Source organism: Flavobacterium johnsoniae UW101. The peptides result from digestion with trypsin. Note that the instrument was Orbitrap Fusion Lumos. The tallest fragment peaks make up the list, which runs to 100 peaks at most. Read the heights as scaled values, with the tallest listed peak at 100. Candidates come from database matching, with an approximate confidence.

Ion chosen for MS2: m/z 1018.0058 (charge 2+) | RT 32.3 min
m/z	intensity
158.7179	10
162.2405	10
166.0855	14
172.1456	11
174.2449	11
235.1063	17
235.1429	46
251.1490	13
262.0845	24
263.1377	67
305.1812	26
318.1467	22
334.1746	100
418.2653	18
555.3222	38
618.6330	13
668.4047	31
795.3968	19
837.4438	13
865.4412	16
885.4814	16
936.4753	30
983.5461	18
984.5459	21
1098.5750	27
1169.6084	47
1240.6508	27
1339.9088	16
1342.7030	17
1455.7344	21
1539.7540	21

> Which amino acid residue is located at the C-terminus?
Lysine (K)

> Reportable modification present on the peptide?
Yes. What should be reported: oxidation on M5.

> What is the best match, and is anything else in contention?
VYAVM[Oxidation]NTAADVTDLHLASK
Probability: 99%

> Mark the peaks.
b3 at 334.1746; b2 at 263.1377; y11 at 1169.6084; a2 at 235.1429; y5 at 555.3222; y6 at 668.4047; y12 at 1240.6508; y10 at 1098.5750; y3 at 305.1812; int(M[Oxidation]N) at 262.0845; int(AVM[Oxidation]) at 318.1467; y14 at 1455.7344; y9 M+1 at 984.5459; y4 at 418.2653; y9 at 983.5461; int(YA) at 235.1063; int(LH) at 251.1490